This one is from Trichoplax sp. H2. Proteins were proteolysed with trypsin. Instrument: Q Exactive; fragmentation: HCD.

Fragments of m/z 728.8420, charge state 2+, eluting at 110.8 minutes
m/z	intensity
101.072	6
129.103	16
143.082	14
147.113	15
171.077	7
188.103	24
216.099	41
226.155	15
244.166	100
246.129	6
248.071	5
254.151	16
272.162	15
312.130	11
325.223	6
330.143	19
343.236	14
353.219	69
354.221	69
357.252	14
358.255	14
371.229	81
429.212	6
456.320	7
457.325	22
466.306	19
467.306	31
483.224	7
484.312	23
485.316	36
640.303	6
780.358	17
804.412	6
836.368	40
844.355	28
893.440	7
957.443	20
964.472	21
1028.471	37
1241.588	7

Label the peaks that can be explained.
147.113 = y1 +K | 640.303 = y5 | 844.355 = y7 +GM[Oxidation] | 957.443 = y8 +L | 1028.471 = y9 +A | 1241.588 = y12 +GGV | 216.099 = b2 +NT | 330.143 = b4 +GG | 429.212 = b5 +V | 129.103 = y1-H2O | 780.358 = y7-CH4SO | 893.440 = y8-CH4SO | 964.472 = y9-CH4SO | 312.130 = b4-H2O | 483.224 = b6-NH3 | 188.103 = a2

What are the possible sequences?
NTGGVALGM[Oxidation]YNTDK - very high, 99%

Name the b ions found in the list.
b2, b4 and b5.

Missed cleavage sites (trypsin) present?
No missed cleavages.

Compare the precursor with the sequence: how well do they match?
With a calculated m/z of 728.8405, the error comes to +2.1 ppm.

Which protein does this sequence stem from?
Isocitrate dehydrogenase [NADP] (TRIADDRAFT_35221, B3RKG9, Trichoplax adhaerens), residues 157 to 170.